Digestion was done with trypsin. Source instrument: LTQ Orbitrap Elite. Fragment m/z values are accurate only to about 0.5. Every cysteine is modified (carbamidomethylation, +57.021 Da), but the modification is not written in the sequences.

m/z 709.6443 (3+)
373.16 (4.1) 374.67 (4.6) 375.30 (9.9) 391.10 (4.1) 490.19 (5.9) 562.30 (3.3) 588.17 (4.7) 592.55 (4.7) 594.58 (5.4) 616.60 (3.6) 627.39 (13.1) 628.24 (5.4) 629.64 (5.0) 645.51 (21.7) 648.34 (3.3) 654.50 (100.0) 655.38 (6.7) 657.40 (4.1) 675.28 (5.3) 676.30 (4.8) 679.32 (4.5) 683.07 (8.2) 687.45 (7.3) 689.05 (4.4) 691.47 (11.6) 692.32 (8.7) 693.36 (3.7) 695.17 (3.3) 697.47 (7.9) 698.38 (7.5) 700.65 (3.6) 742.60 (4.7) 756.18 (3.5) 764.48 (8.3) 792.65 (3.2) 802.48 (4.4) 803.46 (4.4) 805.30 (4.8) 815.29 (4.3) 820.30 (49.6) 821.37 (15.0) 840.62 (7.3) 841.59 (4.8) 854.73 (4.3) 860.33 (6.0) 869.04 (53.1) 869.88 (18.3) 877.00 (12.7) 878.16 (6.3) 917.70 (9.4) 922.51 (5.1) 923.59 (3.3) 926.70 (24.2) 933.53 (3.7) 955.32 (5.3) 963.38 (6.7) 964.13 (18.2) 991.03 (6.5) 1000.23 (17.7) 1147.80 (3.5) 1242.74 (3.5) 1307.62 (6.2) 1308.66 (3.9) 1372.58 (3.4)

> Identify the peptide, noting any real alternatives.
{"KFDGPCDPCQGTHHDLSR": "very strong"}

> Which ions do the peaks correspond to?
m/z 654.50: y11++
m/z 869.04: y15++
m/z 820.30: b7
m/z 926.70: y16++
m/z 645.51: y11-H2O++
m/z 1000.23: y17++
m/z 821.37: b7 isotope
m/z 627.39: y5
m/z 877.00: b15++
m/z 375.30: y3
m/z 917.70: y16-H2O++
m/z 764.48: y6
m/z 687.45: b6-H2O
m/z 840.62: y14++
m/z 1307.62: y11
m/z 628.24: y5 isotope
m/z 922.51: y8
m/z 803.46: b7-NH3
m/z 1308.66: y11 isotope
m/z 933.53: b16++
m/z 923.59: y8 isotope

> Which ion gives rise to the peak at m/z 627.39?
That's y5 at m/z 627.39, in other words the last 5 residues (HDLSR), charge 1+.

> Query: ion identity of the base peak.
The ion y11++ gives the peak at m/z 654.50; it corresponds to the last 11 residues (PCQGTHHDLSR), charge 2+.

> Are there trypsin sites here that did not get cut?
The chain stayed uncut after K1, which makes 1.

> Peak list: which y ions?
y3, y5, y6, y8, y11, y14, y15, y16 and y17.